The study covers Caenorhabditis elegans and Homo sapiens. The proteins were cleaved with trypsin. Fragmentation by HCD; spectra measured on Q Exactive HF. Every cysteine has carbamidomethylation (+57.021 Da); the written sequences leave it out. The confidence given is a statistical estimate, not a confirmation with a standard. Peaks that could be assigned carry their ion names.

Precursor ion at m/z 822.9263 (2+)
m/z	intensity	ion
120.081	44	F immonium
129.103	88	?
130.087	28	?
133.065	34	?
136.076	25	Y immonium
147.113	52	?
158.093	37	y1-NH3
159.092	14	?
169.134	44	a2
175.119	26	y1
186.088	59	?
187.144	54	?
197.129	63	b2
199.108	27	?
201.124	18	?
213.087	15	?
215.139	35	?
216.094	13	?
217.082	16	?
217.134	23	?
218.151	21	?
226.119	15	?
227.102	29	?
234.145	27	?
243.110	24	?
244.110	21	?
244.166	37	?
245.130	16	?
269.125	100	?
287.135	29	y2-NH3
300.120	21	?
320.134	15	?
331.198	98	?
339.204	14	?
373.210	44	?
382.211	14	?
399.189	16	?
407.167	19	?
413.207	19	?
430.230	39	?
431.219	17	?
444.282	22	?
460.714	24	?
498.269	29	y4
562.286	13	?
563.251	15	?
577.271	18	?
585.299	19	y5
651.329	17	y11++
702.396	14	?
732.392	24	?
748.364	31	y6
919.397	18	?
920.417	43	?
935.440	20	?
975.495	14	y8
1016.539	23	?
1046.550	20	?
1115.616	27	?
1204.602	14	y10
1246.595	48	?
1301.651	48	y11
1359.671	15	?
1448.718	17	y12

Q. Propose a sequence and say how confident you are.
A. VPFPTQNIYSPPER
Match confidence: 99%